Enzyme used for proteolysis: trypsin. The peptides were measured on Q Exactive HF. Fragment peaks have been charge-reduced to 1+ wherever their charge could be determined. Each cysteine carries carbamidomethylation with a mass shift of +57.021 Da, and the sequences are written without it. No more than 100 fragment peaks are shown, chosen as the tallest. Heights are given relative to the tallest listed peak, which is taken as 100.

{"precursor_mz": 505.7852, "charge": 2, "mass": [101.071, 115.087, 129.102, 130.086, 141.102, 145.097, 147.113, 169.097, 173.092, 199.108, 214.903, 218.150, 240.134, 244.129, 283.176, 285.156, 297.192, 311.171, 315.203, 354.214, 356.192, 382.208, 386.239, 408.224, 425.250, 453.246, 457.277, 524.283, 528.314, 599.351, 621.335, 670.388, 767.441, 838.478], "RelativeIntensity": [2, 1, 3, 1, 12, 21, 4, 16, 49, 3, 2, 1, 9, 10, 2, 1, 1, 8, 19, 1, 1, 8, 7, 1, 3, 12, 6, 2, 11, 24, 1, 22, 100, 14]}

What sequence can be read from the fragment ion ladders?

The 2+ precursor ion, m/z 505.7852, has neutral mass 1009.556 Da.

y-ion ladder, read starting at the C-terminus, from H2O plus a proton (19.018):
y1 147.113: +128.095 = K
y2 218.150: +71.037 = A
y3 315.203: +97.053 = P
y4 386.239: +71.036 = A
y5 457.277: +71.038 = A
y6 528.314: +71.037 = A
y7 599.351: +71.037 = A
y8 670.388: +71.037 = A
y9 767.441: +97.053 = P
y10 838.478: +71.037 = A
Gap between the last y ion and the whole peptide (MH+): 172.09 = maybe A + T; order not shown

b series read N-terminus first; origin at a proton (1.007):
b2 173.092: +172.085 = maybe A + T; order not shown
b3 244.129: +71.037 = A

So far the sequence reads [172.085 Da]APAAAAAPAK, with masses in place of the unread parts.

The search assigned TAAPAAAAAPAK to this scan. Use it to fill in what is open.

- TA: calculated 172.085, observed 172.085
Calculated mass 1009.556 Da; observed 1009.556 Da.

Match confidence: 99%
Ion assignments: 767.441: y9, 173.092: b2, 599.351: y7, 670.388: y8, 145.097: a2, 315.203: y3, 169.097: internal-AP, 838.478: y10, 141.102: internal-AP-CO, 453.246: internal-PAAAAA, 528.314: y6, 244.129: b3, 240.134: internal-AAP, 311.171: internal-AAPA, 382.208: internal-PAAAA, 386.239: y4, 457.277: y5, 147.113: y1, 129.102: y1-H2O, 285.156: internal-AAAA, 218.150: y2, 130.086: y1-NH3, 297.192: y3-H2O